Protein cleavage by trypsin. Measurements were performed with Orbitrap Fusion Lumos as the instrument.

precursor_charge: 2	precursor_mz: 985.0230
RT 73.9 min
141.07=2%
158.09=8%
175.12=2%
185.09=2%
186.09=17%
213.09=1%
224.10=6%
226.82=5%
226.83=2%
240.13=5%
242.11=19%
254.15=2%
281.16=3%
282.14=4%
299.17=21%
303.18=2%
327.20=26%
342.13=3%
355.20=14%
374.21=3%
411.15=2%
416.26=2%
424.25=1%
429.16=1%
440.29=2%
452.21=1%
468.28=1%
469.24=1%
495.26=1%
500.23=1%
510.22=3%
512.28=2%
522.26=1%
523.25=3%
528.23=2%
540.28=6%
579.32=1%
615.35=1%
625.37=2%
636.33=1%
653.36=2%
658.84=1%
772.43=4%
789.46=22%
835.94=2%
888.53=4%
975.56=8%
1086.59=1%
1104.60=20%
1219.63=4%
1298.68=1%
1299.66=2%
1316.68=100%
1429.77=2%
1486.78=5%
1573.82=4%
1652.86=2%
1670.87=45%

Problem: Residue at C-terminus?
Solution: R = arginine.

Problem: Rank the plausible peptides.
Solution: NAIPSGIPDESVPLYLQR (almost certain)

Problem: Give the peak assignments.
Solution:
  175.12 y1
  303.18 y2
  416.26 y3
  579.32 y4
  789.46 y6
  888.53 y7
  975.56 y8
  1104.60 y9
  1219.63 y10
  1316.68 y11
  658.84 y11²⁺
  1429.77 y12
  1486.78 y13
  1573.82 y14
  1670.87 y15
  835.94 y15²⁺
  186.09 b2
  299.17 b3
  540.28 b6
  653.36 b7
  772.43 y6-NH3
  1086.59 y9-H2O
  1298.68 y11-H2O
  1299.66 y11-NH3
  1652.86 y15-H2O
  281.16 b3-H2O
  282.14 b3-NH3
  522.26 b6-H2O
  523.25 b6-NH3
  636.33 b7-NH3
  158.09 a2
  512.28 a6
  625.37 a7
  185.09 internal-PS
  213.09 internal-PD
  224.10 internal-PSG-H2O
  242.11 internal-PSG
  342.13 internal-PDE
  355.20 internal-IPSG
  374.21 internal-PLY
  429.16 internal-PDES
  528.23 internal-PDESV
  615.35 internal-PLYLQ